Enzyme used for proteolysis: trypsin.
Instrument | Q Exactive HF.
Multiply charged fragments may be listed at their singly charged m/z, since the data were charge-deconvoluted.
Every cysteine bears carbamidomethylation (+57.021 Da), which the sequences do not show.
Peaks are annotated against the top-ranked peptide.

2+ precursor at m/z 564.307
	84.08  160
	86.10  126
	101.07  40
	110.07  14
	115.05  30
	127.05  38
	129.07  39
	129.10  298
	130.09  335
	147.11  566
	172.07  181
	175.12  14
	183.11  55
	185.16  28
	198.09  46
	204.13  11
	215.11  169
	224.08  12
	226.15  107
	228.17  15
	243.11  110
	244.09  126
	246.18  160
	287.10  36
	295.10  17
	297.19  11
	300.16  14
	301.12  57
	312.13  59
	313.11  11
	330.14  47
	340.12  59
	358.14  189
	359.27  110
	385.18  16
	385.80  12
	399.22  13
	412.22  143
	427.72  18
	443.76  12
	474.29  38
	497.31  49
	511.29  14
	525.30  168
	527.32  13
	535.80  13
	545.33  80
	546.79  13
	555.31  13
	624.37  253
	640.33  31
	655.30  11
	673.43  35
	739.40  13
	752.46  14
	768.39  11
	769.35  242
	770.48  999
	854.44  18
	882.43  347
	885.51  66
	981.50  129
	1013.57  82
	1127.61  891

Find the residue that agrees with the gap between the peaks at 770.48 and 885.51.
The gap equals 115.03 and corresponds to aspartate (D), which has a residue mass of 115.03.

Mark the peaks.
y7 = 770.48, prec = 1127.61, y1 = 147.11, b10 = 882.43, y1-17 = 130.09, y1-18 = 129.10, internal PKADIV = 624.37, b9 = 769.35, b5 = 358.14, b3 = 172.07, a4 = 215.11, internal PKADI = 525.30, y2 = 246.18, imm K-17 = 84.08, internal ADPK = 412.22, b11 = 981.50, internal GAD = 244.09, imm L/I = 86.10, y3 = 359.27, b4 = 243.11, internal PK = 226.15, y10 = 1013.57, y5 = 545.33, y8 = 885.51, b5-18 = 340.12, internal GGAD = 301.12, a5 = 330.14, internal GA-28 = 101.07, internal GA = 129.07, y4 = 474.29, y6 = 673.43, b2 = 115.05, a10 = 854.44, b9^2 = 385.18, y2-18 = 228.17, y7-18 = 752.46, internal ADI = 300.16, y5-18 = 527.32, internal ADIV = 399.22, prec-18^2 = 555.31, y11^2 = 535.80, internal PKA = 297.19

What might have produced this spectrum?
GGGADPKADIVK
P(correct): 99%

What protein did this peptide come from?
ATP-dependent RNA helicase DOB1 (BJF96_g3877, A0AA44WN79), residues 407 to 418; number of other genes with the same peptide: 1.

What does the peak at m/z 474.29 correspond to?
The m/z 474.29 peak is y4, meaning the last 4 residues (DIVK), charge 1+.

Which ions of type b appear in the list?
b2, b3, b4, b5, b9, b10 and b11.

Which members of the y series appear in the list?
y1, y2, y3, y4, y5, y6, y7, y8, y10 and y11.